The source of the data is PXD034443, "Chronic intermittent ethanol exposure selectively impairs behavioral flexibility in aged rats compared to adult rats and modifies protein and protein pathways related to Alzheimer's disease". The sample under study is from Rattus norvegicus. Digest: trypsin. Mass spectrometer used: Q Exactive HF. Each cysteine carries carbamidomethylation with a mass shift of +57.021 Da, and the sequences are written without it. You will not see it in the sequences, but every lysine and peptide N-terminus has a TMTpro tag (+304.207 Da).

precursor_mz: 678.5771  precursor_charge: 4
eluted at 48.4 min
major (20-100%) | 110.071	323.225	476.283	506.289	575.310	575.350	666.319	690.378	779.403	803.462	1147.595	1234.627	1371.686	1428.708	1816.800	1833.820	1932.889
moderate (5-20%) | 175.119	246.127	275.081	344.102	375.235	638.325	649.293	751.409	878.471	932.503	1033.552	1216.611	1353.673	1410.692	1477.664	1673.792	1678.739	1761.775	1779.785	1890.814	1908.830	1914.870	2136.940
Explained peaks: 110.071 [imm. H], 175.119 [y1], 275.081 [internal-CN], 375.235 [y3], 476.283 [y4], 506.289 [b2], 575.350 [y5], 638.325 [a3], 649.293 [b3-NH3], 666.319 [b3], 690.378 [y6], 751.409 [a4], 779.403 [b4], 803.462 [y7], 878.471 [b5], 932.503 [y8], 1033.552 [y9], 1147.595 [y10], 1216.611 [y11-H2O], 1234.627 [y11], 1353.673 [y12-H2O], 1371.686 [y12], 1410.692 [y13-H2O], 1428.708 [y13], 1477.664 [b10], 1673.792 [y15], 1678.739 [b12], 1761.775 [b13-H2O], 1779.785 [b13], 1816.800 [y16-NH3], 1833.820 [y16], 1890.814 [b14-H2O], 1908.830 [b14], 1914.870 [y17-H2O], 1932.889 [y17], 2136.940 [b16]
Interpretation: NSCIVCNMGHSNTEIDVTSLR, 99%
Chemical formula: C103[13C]7H184N32[15N]2O39S3
Monoisotopic mass: 2710.2798 Da
Error: -0.2 ppm
Share of listed intensity explained: 85%
Bond coverage: 17 of 20
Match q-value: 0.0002
Species: Rattus norvegicus
Residues the ladder does not order: N1-S2, N7-M8, S19-L20